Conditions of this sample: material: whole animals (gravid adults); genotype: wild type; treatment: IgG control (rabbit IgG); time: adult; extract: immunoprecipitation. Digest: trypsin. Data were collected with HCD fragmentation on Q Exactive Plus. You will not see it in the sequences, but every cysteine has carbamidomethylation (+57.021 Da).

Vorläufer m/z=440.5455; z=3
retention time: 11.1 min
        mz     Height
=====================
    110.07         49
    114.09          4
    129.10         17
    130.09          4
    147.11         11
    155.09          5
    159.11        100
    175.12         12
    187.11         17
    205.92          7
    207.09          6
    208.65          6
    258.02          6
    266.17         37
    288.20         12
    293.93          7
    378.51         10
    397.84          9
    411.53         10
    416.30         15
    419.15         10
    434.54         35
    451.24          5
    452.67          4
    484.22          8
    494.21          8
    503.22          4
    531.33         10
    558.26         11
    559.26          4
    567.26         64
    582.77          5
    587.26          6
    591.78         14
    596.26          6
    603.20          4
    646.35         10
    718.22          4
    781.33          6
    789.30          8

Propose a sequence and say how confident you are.
(pyro)-QTFQGEDDKLR
Confidence: firm

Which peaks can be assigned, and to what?
- 175.12: y1
- 288.20: y2
- 416.30: y3
- 208.65: y3++
- 531.33: y4
- 266.17: y4++
- 646.35: y5
- 789.30: b7
- 434.54: p-H2O+++

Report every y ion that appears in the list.
y1, y2, y3, y4 and y5.

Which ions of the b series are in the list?
b7.

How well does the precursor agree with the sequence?
A theoretical m/z of 440.5457 puts the error at -0.5 ppm.

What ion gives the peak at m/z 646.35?
The peak at m/z 646.35 is assigned to y5, which represents the last 5 residues (DDKLR), charge 1+.